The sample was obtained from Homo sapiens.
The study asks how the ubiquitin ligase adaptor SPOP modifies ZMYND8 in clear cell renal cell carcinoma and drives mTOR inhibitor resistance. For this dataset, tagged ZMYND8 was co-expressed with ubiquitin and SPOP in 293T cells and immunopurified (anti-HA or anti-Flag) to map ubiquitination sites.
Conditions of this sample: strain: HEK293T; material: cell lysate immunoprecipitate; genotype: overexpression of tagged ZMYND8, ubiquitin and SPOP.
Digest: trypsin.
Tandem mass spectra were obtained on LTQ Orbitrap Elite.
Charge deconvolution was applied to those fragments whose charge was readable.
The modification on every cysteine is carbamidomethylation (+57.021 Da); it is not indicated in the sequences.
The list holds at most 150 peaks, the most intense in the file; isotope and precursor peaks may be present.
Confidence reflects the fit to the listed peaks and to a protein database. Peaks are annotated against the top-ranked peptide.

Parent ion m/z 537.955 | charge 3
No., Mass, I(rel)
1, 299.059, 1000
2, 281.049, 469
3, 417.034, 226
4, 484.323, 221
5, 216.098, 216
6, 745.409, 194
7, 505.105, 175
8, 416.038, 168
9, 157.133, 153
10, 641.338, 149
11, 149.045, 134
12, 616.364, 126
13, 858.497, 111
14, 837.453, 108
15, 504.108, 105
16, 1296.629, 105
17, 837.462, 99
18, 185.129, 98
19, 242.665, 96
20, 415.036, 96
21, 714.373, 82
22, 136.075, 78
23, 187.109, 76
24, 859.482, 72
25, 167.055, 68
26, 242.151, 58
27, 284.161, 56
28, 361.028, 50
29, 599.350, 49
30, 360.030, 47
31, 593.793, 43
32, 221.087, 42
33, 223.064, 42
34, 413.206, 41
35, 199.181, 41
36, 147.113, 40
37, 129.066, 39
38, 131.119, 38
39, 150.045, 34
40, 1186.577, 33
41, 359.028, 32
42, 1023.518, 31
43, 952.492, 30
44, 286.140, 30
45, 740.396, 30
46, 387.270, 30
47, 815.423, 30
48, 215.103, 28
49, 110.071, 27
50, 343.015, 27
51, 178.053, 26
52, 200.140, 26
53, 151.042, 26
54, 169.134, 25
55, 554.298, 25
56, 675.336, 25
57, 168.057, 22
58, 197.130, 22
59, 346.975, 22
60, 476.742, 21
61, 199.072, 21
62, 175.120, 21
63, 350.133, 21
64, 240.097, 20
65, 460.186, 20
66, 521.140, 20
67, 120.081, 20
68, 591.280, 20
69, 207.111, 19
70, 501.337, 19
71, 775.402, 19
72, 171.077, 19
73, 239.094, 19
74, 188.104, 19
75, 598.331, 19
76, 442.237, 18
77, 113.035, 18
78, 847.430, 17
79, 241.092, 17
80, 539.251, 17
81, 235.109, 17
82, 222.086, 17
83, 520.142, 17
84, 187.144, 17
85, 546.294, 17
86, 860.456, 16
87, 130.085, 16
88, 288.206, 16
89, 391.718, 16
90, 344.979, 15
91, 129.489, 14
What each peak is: 147.113 [y(1) +K], 554.298 [y(5)], 641.338 [y(6) +S], 740.396 [y(7) +V], 837.462 [y(8) +P], 952.492 [y(9) +D], 476.742 [y(9)²⁺], 1023.518 [y(10) +A], 1186.577 [y(11) +Y], 593.793 [y(11)²⁺], 714.373 [y(13)²⁺ +LQ], 185.129 [b(2) +AL], 775.402 [b(7)], 130.085 [y(1)-NH3], 200.140 [y(2)-H2O], 1296.629 [y(12)-H2O], 157.133 [a(2)], 110.071 [Imm-H], 136.075 [Imm-Y]
Sequences that fit:
1) ALLQYADPVSAQHAK - firm, 99%
Elemental formula: C72H114N20O22 | Cleavages seen: 9 of 14 | Protein: Polypyrimidine tract-binding protein 1 (PTBP1, P26599) | Protein positions: 224-238 | Species: Homo sapiens | Observed mass: 1610.843 Da | Peptide ends: one end was not made by the enzyme